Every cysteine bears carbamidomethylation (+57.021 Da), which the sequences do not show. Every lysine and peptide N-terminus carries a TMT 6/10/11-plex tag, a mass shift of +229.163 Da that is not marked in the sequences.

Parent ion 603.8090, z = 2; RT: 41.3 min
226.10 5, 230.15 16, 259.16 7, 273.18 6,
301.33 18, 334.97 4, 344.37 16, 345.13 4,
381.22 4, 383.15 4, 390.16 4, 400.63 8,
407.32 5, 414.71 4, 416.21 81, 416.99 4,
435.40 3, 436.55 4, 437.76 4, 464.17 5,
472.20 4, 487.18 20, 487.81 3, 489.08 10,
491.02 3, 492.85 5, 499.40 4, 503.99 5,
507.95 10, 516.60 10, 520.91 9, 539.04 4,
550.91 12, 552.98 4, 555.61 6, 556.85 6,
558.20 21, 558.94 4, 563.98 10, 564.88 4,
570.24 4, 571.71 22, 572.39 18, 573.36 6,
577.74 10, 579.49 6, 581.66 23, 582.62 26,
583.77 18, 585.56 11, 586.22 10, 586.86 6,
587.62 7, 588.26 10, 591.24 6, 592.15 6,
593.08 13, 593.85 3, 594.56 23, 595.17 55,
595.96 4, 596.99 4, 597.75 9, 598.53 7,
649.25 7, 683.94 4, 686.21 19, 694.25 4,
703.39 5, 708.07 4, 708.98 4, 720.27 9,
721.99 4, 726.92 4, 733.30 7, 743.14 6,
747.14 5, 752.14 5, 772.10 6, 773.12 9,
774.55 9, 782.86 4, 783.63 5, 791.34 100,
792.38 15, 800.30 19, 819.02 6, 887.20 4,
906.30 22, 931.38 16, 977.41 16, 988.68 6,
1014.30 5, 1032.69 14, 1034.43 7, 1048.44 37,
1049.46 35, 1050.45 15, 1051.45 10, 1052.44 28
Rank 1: ADAAQNMTR
Posterior probability: 99%
Modified residues: only the fixed ones
Molecular formula: C45[13C]4H84N15[15N]O17S
Monoisotopic mass: 1205.6026 Da
Taxon: Paratrimastix pyriformis
Precursor neutral mass: 1205.603 Da
Order not shown by the fragments: T8-R9
Peak annotations: y5 = 649.25, y6 = 720.27, y7 = 791.34, y8 = 906.30, b2 = 416.21, b3 = 487.18, b4 = 558.20, b5 = 686.21, b6 = 800.30, b7 = 931.38, a1 = 273.18, precursor-H2O++ = 595.17, y7 isotope = 792.38

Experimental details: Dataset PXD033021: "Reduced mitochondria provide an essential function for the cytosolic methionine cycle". Sample source (organism): Paratrimastix pyriformis. Recorded for this sample: material: cells; tmt channels: differential centrifugation subcellular fractions (LOPIT). Proteins were digested with trypsin. Tandem mass spectra were obtained on Orbitrap Fusion by means of CID fragmentation. Low-resolution MS/MS; allow 0.5 m/z on fragment masses.